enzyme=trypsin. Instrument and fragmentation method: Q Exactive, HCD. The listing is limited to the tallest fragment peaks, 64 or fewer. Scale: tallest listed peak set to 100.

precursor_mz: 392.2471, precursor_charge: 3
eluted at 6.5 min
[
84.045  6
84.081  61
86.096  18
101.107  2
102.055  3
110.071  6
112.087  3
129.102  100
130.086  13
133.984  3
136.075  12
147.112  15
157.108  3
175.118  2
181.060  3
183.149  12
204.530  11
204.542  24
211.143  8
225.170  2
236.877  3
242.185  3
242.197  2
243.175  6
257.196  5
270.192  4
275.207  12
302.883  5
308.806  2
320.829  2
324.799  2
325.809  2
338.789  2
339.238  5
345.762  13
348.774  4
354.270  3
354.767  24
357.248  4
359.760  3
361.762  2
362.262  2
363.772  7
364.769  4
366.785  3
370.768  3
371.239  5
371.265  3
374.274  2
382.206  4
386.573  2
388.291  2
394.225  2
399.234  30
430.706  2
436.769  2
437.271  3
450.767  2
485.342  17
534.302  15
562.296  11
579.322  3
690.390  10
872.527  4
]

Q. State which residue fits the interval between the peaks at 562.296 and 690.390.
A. gap=128.094; residue=lysine (K); residue mass=128.095

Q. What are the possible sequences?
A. RLEYKPIKK
Confidence: confident, 99%

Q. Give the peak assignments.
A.
147.11,y1 +K
275.21,y2 +K
388.29,y3 +I
485.34,y4 +P
243.18,y4^2
270.19,b2 +RL
399.23,b3 +E
562.30,b4 +Y
690.39,b5 +K
394.23,b6^2 +P
450.77,b7^2 +I
129.10,y1-18
130.09,y1-17
257.20,y2-18
371.27,y3-17
382.21,b3-17
242.20,a2
371.24,a3
534.30,a4
386.57,precursor-17^3
339.24,internal KPI
84.05,immonium E-18
84.08,immonium K-17
86.10,immonium L/I
101.11,immonium K
102.06,immonium E
112.09,immonium R-17
136.08,immonium Y

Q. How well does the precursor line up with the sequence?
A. Computed m/z 392.2484, giving -3.3 ppm error.

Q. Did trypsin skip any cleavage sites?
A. Missed cleavages: 2; C-terminal to R1 and K8.

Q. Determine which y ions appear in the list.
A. y1, y2, y3 and y4.